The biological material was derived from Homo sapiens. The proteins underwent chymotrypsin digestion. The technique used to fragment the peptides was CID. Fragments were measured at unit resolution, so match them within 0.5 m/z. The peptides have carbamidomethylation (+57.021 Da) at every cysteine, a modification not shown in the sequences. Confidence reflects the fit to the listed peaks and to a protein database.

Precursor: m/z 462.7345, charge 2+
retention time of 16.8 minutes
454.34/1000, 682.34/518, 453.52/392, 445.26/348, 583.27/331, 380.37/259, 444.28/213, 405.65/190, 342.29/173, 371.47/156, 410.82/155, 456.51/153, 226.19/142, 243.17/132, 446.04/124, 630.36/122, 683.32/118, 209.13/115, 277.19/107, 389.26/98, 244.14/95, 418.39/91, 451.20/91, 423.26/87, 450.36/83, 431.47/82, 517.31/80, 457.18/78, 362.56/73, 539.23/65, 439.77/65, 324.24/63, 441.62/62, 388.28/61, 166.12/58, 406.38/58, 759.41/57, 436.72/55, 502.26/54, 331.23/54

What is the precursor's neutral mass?
923.454 Da, i.e. (m/z − 1.00728) × 2.

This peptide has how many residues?
Its length is 7 residues.

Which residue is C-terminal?
F, phenylalanine.

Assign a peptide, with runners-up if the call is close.
  NKVCKEF (confidence 0.99)

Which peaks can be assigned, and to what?
166.12	y(1)
226.19	b(2)-NH3
243.17	b(2)
277.19	y(2)-H2O
324.24	b(3)-H2O
342.29	b(3)
380.37	b(6)²⁺
405.65	y(6)²⁺
423.26	y(3)
453.52	precursor-H2O²⁺
502.26	b(4)
583.27	y(4)
630.36	b(5)
682.34	y(5)
683.32	y(5) isotope
759.41	b(6)

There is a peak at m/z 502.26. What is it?
The ion observed at m/z 502.26 is b(4). It represents the first 4 residues (NKVC), charge 1+.

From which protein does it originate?
Vitamin D-binding protein (GC, P02774), residues 26 to 32.

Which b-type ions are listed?
b2, b3, b4, b5 and b6.